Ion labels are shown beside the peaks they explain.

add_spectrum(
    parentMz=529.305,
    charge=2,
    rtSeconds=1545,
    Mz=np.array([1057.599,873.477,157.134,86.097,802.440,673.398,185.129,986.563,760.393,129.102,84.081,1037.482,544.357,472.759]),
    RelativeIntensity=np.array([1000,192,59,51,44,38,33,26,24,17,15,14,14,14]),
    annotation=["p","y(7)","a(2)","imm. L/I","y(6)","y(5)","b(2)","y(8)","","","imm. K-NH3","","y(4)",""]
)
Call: ALAEEQKRL
Assignment confidence: almost certain
Mods: none | Molecular formula: C45H80N14O15 | Calculated monoisotopic mass: 1056.5928 Da | Bonds covered: 5 of 8 | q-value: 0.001 | Source protein: HMG box-containing protein 1 (HBP1, O60381) | Protein's organism: Homo sapiens | Measured neutral mass: 1056.595 Da | Residues whose order the peaks leave open: Q6-L9

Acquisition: The sample analysed here came from Homo sapiens. The peptides were not produced by a protease digestion step. Instrument of acquisition: Orbitrap Fusion.